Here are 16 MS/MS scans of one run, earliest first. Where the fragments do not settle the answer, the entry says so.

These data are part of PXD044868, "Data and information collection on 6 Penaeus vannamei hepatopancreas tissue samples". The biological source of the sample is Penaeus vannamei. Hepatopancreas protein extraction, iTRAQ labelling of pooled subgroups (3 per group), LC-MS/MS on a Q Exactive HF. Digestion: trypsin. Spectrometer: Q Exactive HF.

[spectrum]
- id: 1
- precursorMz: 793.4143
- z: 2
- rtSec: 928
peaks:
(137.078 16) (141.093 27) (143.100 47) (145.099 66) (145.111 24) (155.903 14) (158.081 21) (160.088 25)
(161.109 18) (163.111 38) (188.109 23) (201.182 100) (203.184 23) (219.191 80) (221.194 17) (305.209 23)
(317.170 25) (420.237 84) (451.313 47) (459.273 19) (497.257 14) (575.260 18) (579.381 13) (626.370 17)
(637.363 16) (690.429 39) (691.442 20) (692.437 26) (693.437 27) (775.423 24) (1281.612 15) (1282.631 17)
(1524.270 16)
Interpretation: unidentified
Neutral mass: 1584.814 Da

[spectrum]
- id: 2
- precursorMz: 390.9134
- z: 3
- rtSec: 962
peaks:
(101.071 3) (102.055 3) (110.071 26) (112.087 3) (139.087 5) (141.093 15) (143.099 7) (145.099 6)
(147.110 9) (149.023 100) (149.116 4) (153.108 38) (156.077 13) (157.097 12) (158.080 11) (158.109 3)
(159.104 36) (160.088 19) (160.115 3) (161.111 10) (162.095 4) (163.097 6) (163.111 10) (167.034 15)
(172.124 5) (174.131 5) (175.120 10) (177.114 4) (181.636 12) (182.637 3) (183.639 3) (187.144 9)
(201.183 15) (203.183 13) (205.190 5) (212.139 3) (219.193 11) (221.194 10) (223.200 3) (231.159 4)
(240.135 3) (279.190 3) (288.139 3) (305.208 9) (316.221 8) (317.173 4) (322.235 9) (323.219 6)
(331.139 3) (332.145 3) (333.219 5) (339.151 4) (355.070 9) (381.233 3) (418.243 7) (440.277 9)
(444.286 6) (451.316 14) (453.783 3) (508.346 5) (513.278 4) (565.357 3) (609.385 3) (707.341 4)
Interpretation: no confident match
Neutral mass: 1169.718 Da

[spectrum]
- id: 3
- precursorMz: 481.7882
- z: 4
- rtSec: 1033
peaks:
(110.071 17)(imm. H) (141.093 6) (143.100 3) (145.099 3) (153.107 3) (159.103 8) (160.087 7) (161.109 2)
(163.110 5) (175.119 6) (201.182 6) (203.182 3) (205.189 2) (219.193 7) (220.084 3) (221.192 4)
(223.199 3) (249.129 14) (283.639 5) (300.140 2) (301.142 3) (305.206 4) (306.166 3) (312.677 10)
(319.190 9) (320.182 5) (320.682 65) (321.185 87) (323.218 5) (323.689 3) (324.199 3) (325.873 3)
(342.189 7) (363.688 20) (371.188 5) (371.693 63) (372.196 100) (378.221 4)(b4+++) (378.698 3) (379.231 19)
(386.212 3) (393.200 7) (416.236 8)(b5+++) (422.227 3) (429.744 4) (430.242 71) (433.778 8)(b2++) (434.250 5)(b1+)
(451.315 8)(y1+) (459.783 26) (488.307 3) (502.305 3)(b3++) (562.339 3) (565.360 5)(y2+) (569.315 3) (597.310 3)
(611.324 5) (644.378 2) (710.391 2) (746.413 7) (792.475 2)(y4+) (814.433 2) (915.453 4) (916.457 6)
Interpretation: (itraq8)-EK(itraq8)HENINK(itraq8), probability 90%
Molecular formula: C63[13C]21H142N23[15N]3O24
Calculated mass: 1923.1306 Da
Matched intensity: 8%
Protein match: NAD(+) ADP-ribosyltransferase (C7M84_003327, A0A3R7PNU5)
Neutral mass: 1923.124 Da

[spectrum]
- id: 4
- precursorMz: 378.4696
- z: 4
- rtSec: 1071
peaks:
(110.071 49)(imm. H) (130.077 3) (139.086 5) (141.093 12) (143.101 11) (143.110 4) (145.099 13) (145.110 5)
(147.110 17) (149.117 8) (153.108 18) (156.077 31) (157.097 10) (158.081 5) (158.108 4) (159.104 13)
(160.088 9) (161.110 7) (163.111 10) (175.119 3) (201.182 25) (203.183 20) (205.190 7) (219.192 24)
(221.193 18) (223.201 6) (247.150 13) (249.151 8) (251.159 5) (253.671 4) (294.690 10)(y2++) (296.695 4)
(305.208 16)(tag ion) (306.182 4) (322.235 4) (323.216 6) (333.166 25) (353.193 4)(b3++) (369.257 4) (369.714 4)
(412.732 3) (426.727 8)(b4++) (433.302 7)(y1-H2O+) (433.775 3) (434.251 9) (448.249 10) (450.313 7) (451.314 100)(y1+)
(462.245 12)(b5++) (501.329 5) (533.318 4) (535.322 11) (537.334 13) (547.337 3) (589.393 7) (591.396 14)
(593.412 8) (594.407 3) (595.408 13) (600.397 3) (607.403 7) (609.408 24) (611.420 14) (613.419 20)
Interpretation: (itraq8)-DREFAHK(itraq8), probability 50%; or none of these, probability 50%
Neutral mass: 1509.849 Da

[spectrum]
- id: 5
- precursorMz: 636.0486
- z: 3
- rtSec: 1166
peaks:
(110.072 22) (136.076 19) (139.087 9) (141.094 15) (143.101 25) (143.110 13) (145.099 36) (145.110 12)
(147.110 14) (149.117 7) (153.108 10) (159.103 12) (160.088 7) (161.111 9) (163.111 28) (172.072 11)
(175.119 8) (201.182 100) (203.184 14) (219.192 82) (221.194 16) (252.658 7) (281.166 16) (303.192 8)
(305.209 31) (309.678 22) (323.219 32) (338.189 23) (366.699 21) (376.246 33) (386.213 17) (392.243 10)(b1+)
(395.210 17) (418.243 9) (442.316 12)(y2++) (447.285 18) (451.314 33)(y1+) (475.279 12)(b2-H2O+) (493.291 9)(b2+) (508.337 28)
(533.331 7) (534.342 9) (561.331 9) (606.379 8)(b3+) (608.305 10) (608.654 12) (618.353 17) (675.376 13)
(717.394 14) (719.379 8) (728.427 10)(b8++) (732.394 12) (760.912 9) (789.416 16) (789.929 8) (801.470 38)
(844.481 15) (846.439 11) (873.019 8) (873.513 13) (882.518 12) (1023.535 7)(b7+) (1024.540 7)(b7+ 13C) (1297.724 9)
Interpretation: (itraq8)-STISSQDK(itraq8)K(itraq8), probability 70%; or none of these, probability 30%
Neutral mass: 1905.124 Da

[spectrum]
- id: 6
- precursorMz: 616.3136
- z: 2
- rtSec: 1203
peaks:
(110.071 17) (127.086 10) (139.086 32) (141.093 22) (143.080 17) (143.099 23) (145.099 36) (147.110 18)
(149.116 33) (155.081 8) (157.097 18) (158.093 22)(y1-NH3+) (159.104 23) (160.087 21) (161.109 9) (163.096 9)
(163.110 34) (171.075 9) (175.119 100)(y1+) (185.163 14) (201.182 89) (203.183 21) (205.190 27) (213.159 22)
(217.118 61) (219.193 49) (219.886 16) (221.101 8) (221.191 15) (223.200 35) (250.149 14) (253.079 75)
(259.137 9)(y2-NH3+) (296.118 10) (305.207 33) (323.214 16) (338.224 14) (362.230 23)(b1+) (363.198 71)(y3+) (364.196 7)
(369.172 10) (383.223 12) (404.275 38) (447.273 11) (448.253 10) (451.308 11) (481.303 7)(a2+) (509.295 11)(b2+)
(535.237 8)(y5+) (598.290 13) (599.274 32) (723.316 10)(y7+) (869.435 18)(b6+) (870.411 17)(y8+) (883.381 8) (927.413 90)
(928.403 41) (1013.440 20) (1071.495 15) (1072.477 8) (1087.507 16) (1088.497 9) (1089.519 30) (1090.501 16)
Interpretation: (itraq8)-GFTSGDSTR, probability 60%; or none of these, probability 40%
Neutral mass: 1230.613 Da

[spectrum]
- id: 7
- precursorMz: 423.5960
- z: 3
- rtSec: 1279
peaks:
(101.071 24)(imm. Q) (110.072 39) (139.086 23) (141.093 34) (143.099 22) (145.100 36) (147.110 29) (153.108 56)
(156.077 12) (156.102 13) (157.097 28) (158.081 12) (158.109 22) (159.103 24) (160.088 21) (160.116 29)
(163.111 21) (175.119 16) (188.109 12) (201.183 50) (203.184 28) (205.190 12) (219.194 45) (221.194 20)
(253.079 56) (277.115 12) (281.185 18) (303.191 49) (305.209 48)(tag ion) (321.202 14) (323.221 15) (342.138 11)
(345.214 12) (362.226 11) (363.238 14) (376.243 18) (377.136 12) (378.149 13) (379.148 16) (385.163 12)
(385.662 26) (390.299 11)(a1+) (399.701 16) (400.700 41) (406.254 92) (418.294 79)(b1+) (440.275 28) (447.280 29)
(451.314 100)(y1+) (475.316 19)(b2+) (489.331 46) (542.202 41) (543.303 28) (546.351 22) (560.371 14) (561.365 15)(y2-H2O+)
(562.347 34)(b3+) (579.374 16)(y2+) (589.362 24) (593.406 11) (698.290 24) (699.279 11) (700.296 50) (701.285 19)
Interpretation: (itraq8)-LGSGAQK(itraq8), probability 70%; or none of these, probability 30%
Neutral mass: 1267.766 Da

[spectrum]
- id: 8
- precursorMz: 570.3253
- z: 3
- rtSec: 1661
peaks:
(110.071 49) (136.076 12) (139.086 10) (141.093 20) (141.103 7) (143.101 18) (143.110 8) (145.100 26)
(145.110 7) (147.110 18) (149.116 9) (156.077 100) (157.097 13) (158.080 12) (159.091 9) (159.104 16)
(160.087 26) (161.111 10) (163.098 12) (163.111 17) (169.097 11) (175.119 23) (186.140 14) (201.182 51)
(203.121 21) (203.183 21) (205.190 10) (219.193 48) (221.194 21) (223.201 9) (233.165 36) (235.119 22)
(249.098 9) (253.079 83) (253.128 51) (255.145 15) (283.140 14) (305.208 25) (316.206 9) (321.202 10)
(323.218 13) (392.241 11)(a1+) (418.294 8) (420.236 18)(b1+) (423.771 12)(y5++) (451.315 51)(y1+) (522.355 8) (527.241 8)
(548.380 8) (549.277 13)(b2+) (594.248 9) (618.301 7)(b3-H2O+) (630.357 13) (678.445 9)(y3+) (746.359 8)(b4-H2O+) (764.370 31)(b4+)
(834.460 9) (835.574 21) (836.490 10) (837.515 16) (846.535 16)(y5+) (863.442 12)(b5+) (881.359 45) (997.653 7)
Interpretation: (itraq8)-DESQVPANIK(itraq8), probability 80%; or none of these, probability 20%
Neutral mass: 1707.954 Da

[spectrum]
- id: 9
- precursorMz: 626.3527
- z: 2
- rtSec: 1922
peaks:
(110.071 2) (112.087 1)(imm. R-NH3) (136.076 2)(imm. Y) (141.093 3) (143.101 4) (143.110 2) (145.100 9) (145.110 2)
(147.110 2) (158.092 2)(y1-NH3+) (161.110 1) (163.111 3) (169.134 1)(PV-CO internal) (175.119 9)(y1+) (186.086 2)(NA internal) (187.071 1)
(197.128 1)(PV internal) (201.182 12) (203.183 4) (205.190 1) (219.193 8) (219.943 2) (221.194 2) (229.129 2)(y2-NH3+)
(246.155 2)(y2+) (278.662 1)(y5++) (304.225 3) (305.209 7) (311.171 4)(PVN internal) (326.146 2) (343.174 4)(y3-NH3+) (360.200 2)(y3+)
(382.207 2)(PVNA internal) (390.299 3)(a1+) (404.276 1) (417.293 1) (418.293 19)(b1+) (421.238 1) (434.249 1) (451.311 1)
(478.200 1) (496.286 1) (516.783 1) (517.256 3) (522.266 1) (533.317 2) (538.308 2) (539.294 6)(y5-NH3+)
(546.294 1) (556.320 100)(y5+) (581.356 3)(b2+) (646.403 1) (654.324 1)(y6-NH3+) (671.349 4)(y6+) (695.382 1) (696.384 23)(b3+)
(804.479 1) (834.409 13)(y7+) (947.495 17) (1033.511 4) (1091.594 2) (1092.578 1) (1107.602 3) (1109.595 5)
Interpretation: (itraq8)-IYDPVNAR, probability 80%; or none of these, probability 20%
Neutral mass: 1250.691 Da

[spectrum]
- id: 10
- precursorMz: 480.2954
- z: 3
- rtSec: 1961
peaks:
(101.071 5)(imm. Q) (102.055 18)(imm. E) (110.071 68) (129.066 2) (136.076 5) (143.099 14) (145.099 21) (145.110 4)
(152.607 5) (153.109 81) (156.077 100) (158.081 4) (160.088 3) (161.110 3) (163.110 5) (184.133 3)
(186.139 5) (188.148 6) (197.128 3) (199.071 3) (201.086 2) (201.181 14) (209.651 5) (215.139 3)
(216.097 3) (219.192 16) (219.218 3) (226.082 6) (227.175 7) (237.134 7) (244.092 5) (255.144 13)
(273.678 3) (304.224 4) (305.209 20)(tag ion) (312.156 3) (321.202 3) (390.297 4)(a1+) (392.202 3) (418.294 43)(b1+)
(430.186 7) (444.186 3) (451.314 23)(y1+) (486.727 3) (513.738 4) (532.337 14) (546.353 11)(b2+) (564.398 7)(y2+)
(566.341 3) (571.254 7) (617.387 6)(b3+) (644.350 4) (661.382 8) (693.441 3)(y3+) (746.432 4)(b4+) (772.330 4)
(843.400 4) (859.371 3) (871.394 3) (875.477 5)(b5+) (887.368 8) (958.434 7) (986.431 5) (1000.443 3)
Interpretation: (itraq8)-LQAEELK(itraq8), probability 90%
Molecular formula: C50[13C]14H111N15[15N]2O19
Calculated mass: 1437.8653 Da
Matched intensity: 22%
Protein match: Laminin subunit beta-1 (C7M84_007646, A0A423TBN1)
Neutral mass: 1437.864 Da

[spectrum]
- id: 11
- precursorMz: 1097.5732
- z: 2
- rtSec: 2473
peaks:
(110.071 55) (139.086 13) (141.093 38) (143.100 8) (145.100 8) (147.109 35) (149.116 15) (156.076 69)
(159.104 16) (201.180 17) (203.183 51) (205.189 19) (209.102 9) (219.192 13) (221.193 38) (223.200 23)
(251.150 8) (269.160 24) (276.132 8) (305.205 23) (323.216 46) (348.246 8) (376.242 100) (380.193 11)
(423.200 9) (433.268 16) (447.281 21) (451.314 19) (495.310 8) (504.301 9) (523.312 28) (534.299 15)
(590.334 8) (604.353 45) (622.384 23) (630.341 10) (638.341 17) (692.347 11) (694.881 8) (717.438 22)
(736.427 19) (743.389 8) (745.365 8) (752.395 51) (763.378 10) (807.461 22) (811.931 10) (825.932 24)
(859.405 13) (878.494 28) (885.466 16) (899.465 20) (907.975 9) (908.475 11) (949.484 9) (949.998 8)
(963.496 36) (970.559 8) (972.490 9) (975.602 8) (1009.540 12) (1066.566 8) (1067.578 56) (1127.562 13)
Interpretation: unassigned
Neutral mass: 2193.132 Da

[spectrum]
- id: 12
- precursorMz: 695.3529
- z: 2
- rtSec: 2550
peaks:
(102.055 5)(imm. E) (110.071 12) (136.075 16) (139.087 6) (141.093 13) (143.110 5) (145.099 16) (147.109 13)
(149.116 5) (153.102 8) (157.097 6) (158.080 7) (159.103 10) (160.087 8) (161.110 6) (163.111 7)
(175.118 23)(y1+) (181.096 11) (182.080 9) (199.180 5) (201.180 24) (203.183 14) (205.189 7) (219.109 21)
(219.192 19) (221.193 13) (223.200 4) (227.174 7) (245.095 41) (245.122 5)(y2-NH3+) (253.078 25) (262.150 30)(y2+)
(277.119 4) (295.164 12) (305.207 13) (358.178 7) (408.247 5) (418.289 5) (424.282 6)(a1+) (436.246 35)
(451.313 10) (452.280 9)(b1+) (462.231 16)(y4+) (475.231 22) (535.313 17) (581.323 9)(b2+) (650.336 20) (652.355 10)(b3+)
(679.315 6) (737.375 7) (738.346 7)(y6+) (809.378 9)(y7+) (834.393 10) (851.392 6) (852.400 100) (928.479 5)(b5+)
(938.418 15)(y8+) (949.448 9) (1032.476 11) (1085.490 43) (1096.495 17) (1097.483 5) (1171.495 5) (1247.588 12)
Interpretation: (itraq8)-FEAFEAESR, probability 85%; or none of these, probability 15%
Molecular formula: C55[13C]7H92N15[15N]O20
Calculated mass: 1388.6879 Da
Matched intensity: 17%
Protein match: Vacuolar protein sorting-associated protein 29 (C7M84_007306, A0A423TCK0)
Neutral mass: 1388.691 Da

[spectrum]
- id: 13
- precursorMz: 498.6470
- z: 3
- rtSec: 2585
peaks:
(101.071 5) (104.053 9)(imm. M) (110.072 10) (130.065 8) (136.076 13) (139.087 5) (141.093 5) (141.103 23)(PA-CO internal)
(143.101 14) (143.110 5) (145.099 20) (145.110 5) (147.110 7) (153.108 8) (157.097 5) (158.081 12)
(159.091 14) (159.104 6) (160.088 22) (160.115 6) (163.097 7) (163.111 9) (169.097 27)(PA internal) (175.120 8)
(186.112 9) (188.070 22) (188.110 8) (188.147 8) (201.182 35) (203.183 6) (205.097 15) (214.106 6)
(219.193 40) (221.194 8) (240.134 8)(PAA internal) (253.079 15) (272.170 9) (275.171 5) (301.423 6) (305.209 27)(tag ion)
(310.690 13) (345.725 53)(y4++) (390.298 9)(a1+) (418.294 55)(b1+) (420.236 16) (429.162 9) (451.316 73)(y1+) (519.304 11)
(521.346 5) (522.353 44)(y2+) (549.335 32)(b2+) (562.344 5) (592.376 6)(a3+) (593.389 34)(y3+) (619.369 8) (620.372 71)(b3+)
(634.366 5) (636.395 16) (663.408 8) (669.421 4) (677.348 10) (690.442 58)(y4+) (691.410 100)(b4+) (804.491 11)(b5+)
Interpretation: (itraq8)-IMAAIPAAK(itraq8), probability 99%
Molecular formula: C54[13C]14H120N16[15N]2O16S
Calculated mass: 1492.9261 Da
Matched intensity: 56%
Protein match: Putative peroxisomal carnitine O-octanoyltransferase (C7M84_011332, A0A423T1G3)
Neutral mass: 1492.919 Da

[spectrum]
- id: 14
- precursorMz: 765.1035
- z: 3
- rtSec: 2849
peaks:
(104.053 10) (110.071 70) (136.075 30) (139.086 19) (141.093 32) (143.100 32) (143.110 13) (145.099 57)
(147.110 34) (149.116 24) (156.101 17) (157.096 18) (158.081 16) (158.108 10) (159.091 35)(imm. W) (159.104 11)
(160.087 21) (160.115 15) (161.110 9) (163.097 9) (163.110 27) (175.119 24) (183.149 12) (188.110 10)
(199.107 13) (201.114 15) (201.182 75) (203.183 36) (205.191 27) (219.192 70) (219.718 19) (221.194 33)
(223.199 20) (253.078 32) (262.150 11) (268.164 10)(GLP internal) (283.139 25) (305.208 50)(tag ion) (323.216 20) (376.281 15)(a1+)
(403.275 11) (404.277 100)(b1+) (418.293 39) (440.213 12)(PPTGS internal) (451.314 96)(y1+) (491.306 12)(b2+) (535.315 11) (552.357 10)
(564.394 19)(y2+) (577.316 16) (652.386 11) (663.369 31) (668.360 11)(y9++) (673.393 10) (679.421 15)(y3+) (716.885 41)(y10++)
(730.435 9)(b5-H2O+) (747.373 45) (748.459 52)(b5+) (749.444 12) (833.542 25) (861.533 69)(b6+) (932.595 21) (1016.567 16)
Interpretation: (itraq8)-VSVTGLPPTGSWQDLK(itraq8), probability 85%; or none of these, probability 15%
Molecular formula: C90[13C]14H169N25[15N]2O30
Calculated mass: 2292.2939 Da
Matched intensity: 32%
Protein match: RRM domain-containing protein (C7M84_016913, A0A423SLM2)
Neutral mass: 2292.289 Da

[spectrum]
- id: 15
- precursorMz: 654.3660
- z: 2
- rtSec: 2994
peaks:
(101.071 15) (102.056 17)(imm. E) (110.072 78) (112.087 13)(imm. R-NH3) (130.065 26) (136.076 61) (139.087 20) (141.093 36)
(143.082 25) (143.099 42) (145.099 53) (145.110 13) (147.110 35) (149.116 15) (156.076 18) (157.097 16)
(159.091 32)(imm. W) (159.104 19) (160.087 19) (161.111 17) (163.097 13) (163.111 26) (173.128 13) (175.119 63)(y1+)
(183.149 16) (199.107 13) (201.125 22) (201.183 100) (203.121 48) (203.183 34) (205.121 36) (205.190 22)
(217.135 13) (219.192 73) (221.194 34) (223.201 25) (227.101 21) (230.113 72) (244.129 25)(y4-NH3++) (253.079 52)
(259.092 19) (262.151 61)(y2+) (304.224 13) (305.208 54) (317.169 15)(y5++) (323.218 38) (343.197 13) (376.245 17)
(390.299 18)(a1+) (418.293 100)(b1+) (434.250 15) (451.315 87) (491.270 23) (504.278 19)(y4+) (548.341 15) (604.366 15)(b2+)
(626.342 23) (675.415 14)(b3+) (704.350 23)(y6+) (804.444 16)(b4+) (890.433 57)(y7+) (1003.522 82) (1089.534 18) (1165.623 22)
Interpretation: (itraq8)-LWAELESR, probability 75%; or none of these, probability 25%
Neutral mass: 1306.717 Da

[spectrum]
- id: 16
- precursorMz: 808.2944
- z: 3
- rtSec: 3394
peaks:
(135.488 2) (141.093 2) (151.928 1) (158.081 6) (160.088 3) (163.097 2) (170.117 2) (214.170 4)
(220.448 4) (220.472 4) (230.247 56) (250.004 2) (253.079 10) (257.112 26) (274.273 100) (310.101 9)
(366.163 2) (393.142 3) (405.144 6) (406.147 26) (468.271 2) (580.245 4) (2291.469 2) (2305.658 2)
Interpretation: unidentified
Neutral mass: 2421.861 Da